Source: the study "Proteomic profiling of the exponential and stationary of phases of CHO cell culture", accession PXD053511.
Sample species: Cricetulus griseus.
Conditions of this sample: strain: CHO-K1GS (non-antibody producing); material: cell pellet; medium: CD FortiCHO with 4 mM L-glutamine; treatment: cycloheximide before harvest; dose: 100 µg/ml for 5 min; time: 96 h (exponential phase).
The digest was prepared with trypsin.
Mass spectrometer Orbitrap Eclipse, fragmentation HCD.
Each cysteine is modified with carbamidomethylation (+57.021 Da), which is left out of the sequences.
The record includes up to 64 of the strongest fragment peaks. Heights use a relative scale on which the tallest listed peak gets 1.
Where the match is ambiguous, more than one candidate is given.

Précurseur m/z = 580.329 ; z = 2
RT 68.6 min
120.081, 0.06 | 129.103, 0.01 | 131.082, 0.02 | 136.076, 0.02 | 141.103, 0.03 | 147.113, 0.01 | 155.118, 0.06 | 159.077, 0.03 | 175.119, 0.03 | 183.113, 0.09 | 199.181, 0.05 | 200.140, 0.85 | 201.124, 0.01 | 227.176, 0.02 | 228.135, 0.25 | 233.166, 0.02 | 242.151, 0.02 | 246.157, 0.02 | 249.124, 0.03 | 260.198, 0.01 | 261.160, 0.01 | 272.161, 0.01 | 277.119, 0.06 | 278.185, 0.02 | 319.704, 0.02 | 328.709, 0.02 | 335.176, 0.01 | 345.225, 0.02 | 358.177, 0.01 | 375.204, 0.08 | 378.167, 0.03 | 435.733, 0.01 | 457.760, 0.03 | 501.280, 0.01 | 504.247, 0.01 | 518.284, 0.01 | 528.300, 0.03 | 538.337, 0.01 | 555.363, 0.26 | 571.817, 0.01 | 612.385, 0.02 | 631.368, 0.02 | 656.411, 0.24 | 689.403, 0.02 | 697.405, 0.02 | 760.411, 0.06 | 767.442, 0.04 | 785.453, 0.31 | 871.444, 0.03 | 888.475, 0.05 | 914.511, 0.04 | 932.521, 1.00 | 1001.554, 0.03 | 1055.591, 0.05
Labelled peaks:
y1 +R: 175.119
y2 +A: 246.157
y3 +V: 345.225
y5 +PI: 555.363
y5(2+): 278.185
y6 +T: 656.411
y6(2+): 328.709
y7 +E: 785.453
y8 +F: 932.521
b2 +NI: 228.135
b3 +F: 375.204
b4 +E: 504.247
y5-17: 538.337
y6-18(2+): 319.704
y7-18: 767.442
y8-18(2+): 457.760
b3-17: 358.177
a2: 200.140
prec-17(2+): 571.817
int IF-28: 233.166
int FE-28: 249.124
int IF: 261.160
int FE: 277.119
int FET: 378.167
Imm-F: 120.081
Sequence: NIFETPIVAR (confidence 99%)
Monoisotopic mass: 1158.6397 Da; Intensity explained: 81%; Cleavages seen: 7 of 9; Observed mass: 1158.643 Da
Likely also present: SALQELEELK (2+, m/z 580.32): y1 147.113, b2 159.077, y2 260.198, b3 272.161, y4 518.284, y5 631.368, y6 760.411, y7 888.475, y8 1001.554